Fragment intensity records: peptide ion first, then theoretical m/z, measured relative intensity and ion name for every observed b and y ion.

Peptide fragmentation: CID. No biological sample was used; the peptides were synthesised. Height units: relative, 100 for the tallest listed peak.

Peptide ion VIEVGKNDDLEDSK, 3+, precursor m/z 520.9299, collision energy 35
(147.113, 0.1%) y1
(175.090, 0.1%) y3^2+
(213.160, 12.1%) b2
(234.145, 3.0%) y2
(239.611, 0.1%) y4^2+
(296.153, 0.3%) y5^2+
(313.697, 0.1%) b6^2+
(342.202, 4.1%) b3
(349.172, 0.7%) y3
(353.666, 0.2%) y6^2+
(370.719, 0.1%) b7^2+
(411.180, 0.2%) y7^2+
(428.232, 0.8%) b8^2+
(441.271, 2.7%) b4
(468.201, 0.5%) y8^2+
(478.214, 2.9%) y4
(485.746, 2.8%) b9^2+
(498.292, 0.2%) b5
(532.249, 0.6%) y9^2+
(542.288, 1.2%) b10^2+
(560.759, 9.9%) y10^2+
(591.298, 2.7%) y5
(606.809, 0.6%) b11^2+
(610.294, 12.5%) y11^2+
(626.387, 0.3%) b6
(664.322, 5.6%) b12^2+
(674.815, 100.0%) y12^2+
(706.325, 0.9%) y6
(707.838, 0.5%) b13^2+
(731.357, 7.6%) y13^2+
(740.430, 0.5%) b7
(821.352, 0.2%) y7
(855.457, 0.1%) b8
(935.395, 0.4%) y8
(970.484, 0.9%) b9
(1083.568, 0.1%) b10
(1120.512, 0.1%) y10

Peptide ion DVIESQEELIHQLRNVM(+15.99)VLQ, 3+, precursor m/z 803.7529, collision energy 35
(260.160, 3.1%) y2
(328.187, 1.0%) b3
(359.229, 1.3%) y3
(438.242, 0.2%) y7^2+
(457.229, 1.4%) b4
(494.784, 0.1%) y8^2+
(506.264, 1.3%) y4
(544.261, 0.8%) b5
(605.333, 0.8%) y5
(627.343, 2.6%) y10^2+
(647.320, 0.7%) b11^2+
(672.320, 1.6%) b6
(711.349, 3.0%) b12^2+
(719.376, 2.0%) y6
(740.427, 2.6%) y12^2+
(767.891, 1.1%) b13^2+
(845.942, 2.6%) b14^2+
(869.469, 3.2%) y14^2+
(875.477, 1.5%) y7
(902.963, 2.8%) b15^2+
(930.405, 1.4%) b8
(933.499, 3.3%) y15^2+
(952.497, 8.2%) b16^2+
(977.015, 12.5%) y16^2+
(988.561, 0.7%) y8
(1026.015, 18.4%) b17^2+
(1041.536, 19.0%) y17^2+
(1043.489, 1.9%) b9
(1075.549, 100.0%) b18^2+
(1098.078, 19.9%) y18^2+
(1116.619, 0.5%) y9
(1132.091, 97.5%) b19^2+
(1147.612, 0.3%) y19^2+
(1156.573, 1.1%) b10
(1253.678, 0.2%) y10
(1293.632, 0.2%) b11
(1366.762, 0.1%) y11
(1421.691, 0.2%) b12
(1479.846, 0.1%) y12
(1534.775, 0.1%) b13
(1690.876, 0.1%) b14
(1865.990, 0.1%) y15

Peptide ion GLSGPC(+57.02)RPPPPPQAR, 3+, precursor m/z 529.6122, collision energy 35
(171.113, 4.7%) b2
(175.119, 0.7%) y1
(187.611, 0.6%) y3^2+
(236.137, 0.1%) y4^2+
(246.156, 0.4%) y2
(258.145, 4.8%) b3
(315.166, 2.4%) b4
(333.190, 2.5%) y6^2+
(364.679, 2.0%) b7^2+
(374.215, 0.7%) y3
(381.716, 4.6%) y7^2+
(412.219, 1.2%) b5
(413.205, 4.9%) b8^2+
(430.243, 17.6%) y8^2+
(461.732, 6.9%) b9^2+
(471.267, 5.8%) y4
(508.293, 11.8%) y9^2+
(510.258, 7.2%) b10^2+
(558.785, 3.1%) b11^2+
(568.320, 11.3%) y5
(572.250, 1.3%) b6
(588.309, 5.3%) y10^2+
(607.311, 0.8%) b12^2+
(636.835, 31.4%) y11^2+
(665.346, 70.9%) y12^2+
(665.373, 70.9%) y6
(671.340, 0.7%) b13^2+
(706.859, 0.8%) b14^2+
(708.862, 100.0%) y13^2+
(728.351, 6.7%) b7
(762.426, 3.8%) y7
(765.404, 0.2%) y14^2+
(825.404, 0.8%) b8
(859.478, 3.1%) y8
(922.456, 0.2%) b9
(1019.509, 0.2%) b10

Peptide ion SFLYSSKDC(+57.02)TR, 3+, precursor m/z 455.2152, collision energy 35
(175.119, 0.8%) y1
(235.108, 17.4%) b2
(276.116, 0.6%) y4^2+
(276.167, 0.6%) y2
(340.163, 0.4%) y5^2+
(348.192, 7.3%) b3
(383.679, 1.4%) y6^2+
(427.195, 9.7%) y7^2+
(436.197, 1.6%) y3
(508.727, 31.1%) y8^2+
(511.255, 0.9%) b4
(544.740, 0.4%) b9^2+
(551.224, 1.6%) y4
(565.269, 100.0%) y9^2+
(595.263, 0.6%) b10^2+
(598.287, 0.7%) b5
(638.803, 1.7%) y10^2+
(685.319, 1.0%) b6
(766.351, 0.1%) y6
(813.414, 0.1%) b7
(928.441, 0.1%) b8

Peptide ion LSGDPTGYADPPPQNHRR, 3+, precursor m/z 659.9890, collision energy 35
(201.123, 0.6%) b2
(258.145, 0.1%) b3
(331.220, 0.2%) y2
(373.172, 3.7%) b4
(404.220, 0.9%) y6^2+
(452.747, 0.7%) y7^2+
(468.279, 0.2%) y3
(470.225, 0.6%) b5
(501.273, 100.0%) y8^2+
(558.786, 0.8%) y9^2+
(571.272, 1.3%) b6
(582.322, 0.4%) y4
(594.305, 2.4%) y10^2+
(628.294, 4.9%) b7
(704.347, 1.5%) y12^2+
(710.380, 0.3%) y5
(754.871, 1.2%) y13^2+
(791.357, 1.5%) b8
(803.398, 23.3%) y14^2+
(807.433, 0.5%) y6
(824.374, 0.5%) b16^2+
(860.911, 1.7%) y15^2+
(862.394, 1.1%) b9
(889.422, 13.8%) y16^2+
(902.424, 0.6%) b17^2+
(904.486, 0.2%) y7
(932.938, 6.4%) y17^2+
(977.421, 26.9%) b10
(1001.539, 3.3%) y8
(1074.474, 0.4%) b11
(1116.566, 0.2%) y9
(1171.527, 0.3%) b12

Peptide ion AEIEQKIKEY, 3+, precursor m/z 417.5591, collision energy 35
(182.081, 0.5%) y1
(201.087, 10.3%) b2
(276.655, 0.2%) y4^2+
(311.124, 0.2%) y2
(314.171, 1.0%) b3
(340.703, 0.4%) y5^2+
(404.732, 3.6%) y6^2+
(406.729, 0.2%) b7^2+
(439.219, 0.7%) y3
(443.214, 0.7%) b4
(469.253, 4.8%) y7^2+
(470.777, 0.2%) b8^2+
(525.795, 100.0%) y8^2+
(535.298, 0.9%) b9^2+
(552.303, 0.9%) y4
(571.272, 0.2%) b5
(590.316, 12.3%) y9^2+
(680.398, 0.2%) y5
(699.367, 0.1%) b6
(808.456, 0.5%) y6
(812.451, 0.1%) b7
(937.499, 0.1%) y7
(940.546, 0.1%) b8

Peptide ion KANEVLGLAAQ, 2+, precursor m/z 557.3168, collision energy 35
(200.139, 1.2%) b2
(218.114, 21.4%) y2
(289.151, 42.2%) y3
(314.182, 1.3%) b3
(328.192, 0.4%) b6^2+
(402.235, 4.7%) y4
(413.245, 0.5%) b8^2+
(443.225, 5.6%) b4
(448.764, 10.6%) b9^2+
(459.256, 44.9%) y5
(484.282, 16.9%) b10^2+
(542.293, 26.1%) b5
(572.340, 25.2%) y6
(655.377, 53.9%) b6
(671.409, 6.8%) y7
(712.399, 4.7%) b7
(800.451, 1.7%) y8
(825.483, 100.0%) b8
(896.520, 50.8%) b9
(914.494, 0.3%) y9
(967.557, 72.4%) b10
(985.531, 0.1%) y10

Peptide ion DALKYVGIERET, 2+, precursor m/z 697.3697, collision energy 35
(187.071, 0.1%) b2
(249.108, 0.1%) y2
(300.155, 6.2%) b3
(374.205, 0.3%) b7^2+
(405.209, 10.4%) y3
(428.250, 6.1%) b4
(430.747, 0.2%) b8^2+
(495.269, 0.1%) b9^2+
(534.252, 12.8%) y4
(547.796, 28.4%) y9^2+
(573.319, 21.1%) b10^2+
(591.314, 20.3%) b5
(604.338, 14.4%) y10^2+
(637.841, 21.0%) b11^2+
(639.856, 27.1%) y11^2+
(647.336, 14.3%) y5
(690.382, 9.6%) b6
(704.357, 45.2%) y6
(747.404, 2.8%) b7
(803.426, 65.7%) y7
(860.488, 4.7%) b8
(966.489, 100.0%) y8
(989.530, 3.6%) b9
(1094.584, 12.1%) y9
(1145.631, 0.9%) b10
(1207.668, 1.1%) y10
(1274.674, 0.2%) b11